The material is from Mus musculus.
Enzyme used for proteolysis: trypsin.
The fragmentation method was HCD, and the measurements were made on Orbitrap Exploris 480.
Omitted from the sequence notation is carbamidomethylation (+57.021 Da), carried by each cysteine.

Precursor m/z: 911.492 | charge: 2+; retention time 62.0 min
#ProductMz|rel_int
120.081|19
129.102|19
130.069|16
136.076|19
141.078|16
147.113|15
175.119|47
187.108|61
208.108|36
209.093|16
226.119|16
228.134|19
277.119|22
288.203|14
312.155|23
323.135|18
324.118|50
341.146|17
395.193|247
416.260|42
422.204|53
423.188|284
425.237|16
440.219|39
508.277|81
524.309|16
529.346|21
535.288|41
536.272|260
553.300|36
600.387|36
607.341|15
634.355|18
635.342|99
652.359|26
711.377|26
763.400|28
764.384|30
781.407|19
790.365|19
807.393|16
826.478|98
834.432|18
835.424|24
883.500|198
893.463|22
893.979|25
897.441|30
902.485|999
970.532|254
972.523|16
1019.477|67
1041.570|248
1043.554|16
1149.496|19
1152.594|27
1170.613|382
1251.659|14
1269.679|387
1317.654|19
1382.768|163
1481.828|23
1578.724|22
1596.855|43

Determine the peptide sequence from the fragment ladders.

The precursor ion (m/z 911.492, charge 2+) has a neutral mass of 1820.969 Da.

For the y series, read from the C-terminus and start from water plus a proton (19.018):
y1 175.119: +156.101 = R
y2 288.203: +113.084 = L/I
y3 416.260: +128.057 = Q
y4 529.346: +113.086 = L/I
y5 600.387: +71.041 = A
y7 826.478: +226.091 = a gap that may be E + P (this step gives no order)
y8 883.500: +57.022 = G
y9 970.532: +87.032 = S
y10 1041.570: +71.038 = A
y11 1170.613: +129.043 = E
y12 1269.679: +99.066 = V
y13 1382.768: +113.089 = L/I
y14 1481.828: +99.060 = V
y15 1596.855: +115.027 = D
Gap between the last y ion and the whole peptide (MH+): 225.12 = a gap that may be P + Q (this step gives no order)

We read the b series from the N-terminus, starting from a proton (1.007):
b2 226.119: +225.112 = a gap that may be P + Q (this step gives no order)
b3 341.146: +115.027 = D
b4 440.219: +99.073 = V
b5 553.300: +113.081 = L/I
b7 781.407: +228.107 = a gap that may be D + L/I, or E + V, or M + P (this step gives no order)

From these steps alone: <225.112>DVLVEASG<226.091>ALQLR. Each L may be isoleucine.

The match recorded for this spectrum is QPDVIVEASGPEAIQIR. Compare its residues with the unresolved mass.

225.112 = QP (calculated 225.111)
226.091 = PE (calculated 226.095)
Calculated mass 1820.963 Da; observed 1820.969 Da.

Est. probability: 99%
Fragment matches: 175.119 y1, 288.203 y2, 416.260 y3, 529.346 y4, 600.387 y5, 826.478 y7, 883.500 y8, 970.532 y9, 1041.570 y10, 1170.613 y11, 1269.679 y12, 635.342 y12^2+, 1382.768 y13, 1481.828 y14, 1596.855 y15, 226.119 b2, 341.146 b3, 440.219 b4, 553.300 b5, 781.407 b7, 1152.594 y11-H2O, 1251.659 y12-H2O, 208.108 b2-H2O, 209.093 b2-NH3, 323.135 b3-H2O, 324.118 b3-NH3, 422.204 b4-H2O, 423.188 b4-NH3, 535.288 b5-H2O, 536.272 b5-NH3, 634.355 b6-H2O, 763.400 b7-H2O, 764.384 b7-NH3, 834.432 b8-H2O, 835.424 b8-NH3, 902.485 parent-H2O^2+, 312.155 int(PDV), 425.237 int(PDVI), 524.309 int(PDVIV)